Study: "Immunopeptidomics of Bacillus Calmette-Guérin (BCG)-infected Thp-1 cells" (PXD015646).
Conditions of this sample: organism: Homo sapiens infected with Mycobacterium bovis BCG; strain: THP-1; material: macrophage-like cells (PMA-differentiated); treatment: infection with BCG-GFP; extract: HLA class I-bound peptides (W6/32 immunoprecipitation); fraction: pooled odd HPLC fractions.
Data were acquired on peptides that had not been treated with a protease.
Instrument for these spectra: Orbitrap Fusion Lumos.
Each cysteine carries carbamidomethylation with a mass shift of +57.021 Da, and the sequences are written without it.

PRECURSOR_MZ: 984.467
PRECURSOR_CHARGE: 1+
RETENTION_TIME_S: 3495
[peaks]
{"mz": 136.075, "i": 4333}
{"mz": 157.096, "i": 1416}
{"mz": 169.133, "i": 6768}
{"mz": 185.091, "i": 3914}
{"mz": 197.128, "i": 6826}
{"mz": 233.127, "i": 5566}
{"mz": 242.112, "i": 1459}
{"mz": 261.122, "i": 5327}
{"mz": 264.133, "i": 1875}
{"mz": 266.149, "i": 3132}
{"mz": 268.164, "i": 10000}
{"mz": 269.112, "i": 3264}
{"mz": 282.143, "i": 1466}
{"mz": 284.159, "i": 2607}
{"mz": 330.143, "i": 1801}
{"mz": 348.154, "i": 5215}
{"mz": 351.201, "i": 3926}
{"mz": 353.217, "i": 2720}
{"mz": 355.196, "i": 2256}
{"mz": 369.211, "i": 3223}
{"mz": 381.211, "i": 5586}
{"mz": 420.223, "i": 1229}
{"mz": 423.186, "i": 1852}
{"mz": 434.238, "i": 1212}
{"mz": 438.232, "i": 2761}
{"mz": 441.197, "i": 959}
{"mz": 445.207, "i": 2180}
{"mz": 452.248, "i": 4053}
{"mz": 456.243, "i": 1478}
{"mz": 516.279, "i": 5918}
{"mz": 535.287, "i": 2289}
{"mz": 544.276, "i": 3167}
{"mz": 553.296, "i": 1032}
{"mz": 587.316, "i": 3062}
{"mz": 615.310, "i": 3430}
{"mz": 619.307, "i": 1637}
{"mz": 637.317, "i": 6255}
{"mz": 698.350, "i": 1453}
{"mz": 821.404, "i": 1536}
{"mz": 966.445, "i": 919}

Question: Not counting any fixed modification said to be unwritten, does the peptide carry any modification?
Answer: No, nothing to report.

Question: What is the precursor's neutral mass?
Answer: The expression (m/z − 1.00728) × 1 evaluates to 983.460 Da.

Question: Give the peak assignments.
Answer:
y2 +SY 269.112
y4 +AT 441.197
y6 +PV 637.317
y8 +PS 821.404
b2 +YP 261.122
b3 +S 348.154
b4 +P 445.207
b5 +V 544.276
b6 +A 615.310
y4-H2O 423.186
y6-H2O 619.307
b7-H2O 698.350
a2 233.127
a5 516.279
a6 587.316
precursor-H2O 966.445
int. PSP-H2O 264.133
int. SPV-H2O 266.149
int. PVA 268.164
int. PSP 282.143
int. SPV 284.159
int. SPVA 355.196
int. PVAT 369.211
int. PSPV 381.211
int. PSPVA 452.248
int. PVATS 456.243
int. PSPVAT 553.296
Y immonium 136.075

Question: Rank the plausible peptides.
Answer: YPSPVATSY (0.99)

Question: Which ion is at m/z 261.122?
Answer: The signal at m/z 261.122 is annotated b2: the first 2 residues (YP), charge 1+.

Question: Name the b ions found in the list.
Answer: b2, b3, b4, b5 and b6.

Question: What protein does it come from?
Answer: Early growth response protein 1 (EGR1, P18146, Homo sapiens), residues 442 to 450.

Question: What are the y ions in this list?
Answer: y2, y4, y6 and y8.